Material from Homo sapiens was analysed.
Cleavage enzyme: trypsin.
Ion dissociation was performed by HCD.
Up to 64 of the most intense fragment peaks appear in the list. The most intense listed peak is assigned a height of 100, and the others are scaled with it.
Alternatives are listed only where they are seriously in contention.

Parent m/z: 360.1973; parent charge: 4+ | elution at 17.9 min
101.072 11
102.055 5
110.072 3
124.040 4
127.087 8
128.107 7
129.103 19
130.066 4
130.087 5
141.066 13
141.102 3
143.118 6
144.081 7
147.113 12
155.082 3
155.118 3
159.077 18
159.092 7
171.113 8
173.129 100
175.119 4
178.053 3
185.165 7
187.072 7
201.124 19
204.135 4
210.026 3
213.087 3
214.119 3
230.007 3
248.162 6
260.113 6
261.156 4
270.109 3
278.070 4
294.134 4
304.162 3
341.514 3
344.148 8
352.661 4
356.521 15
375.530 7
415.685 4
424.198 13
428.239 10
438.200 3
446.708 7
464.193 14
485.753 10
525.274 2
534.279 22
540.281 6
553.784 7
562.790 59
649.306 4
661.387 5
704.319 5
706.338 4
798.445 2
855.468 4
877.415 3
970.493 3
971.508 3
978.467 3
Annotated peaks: y1 147.113 | y2 248.162 | y5 661.387 | y6 798.445 | y7 855.468 | y7 2+ 428.239 | y8 970.493 | y8 2+ 485.753 | y9 2+ 534.279 | y9 3+ 356.521 | y10 2+ 562.790 | y10 3+ 375.530 | b2 201.124 | y1-H2O 129.103 | y1-NH3 130.087 | y9-H2O 2+ 525.274 | y10-H2O 2+ 553.784 | a2 173.129 | internal GP-CO 127.087 | internal IG-CO 143.118 | internal GP 155.082 | internal IG 171.113 | internal PD 213.087 | internal GPD 270.109 | Imm-E 102.055 | Imm-H 110.072
Peptide: TVIGPDGHK(+57.02)EVTK (tentative); TVIGPDGHKE(+57.02)VTK (speculative)
The peaks do not settle the modification site.
Precursor neutral mass: 1436.760 Da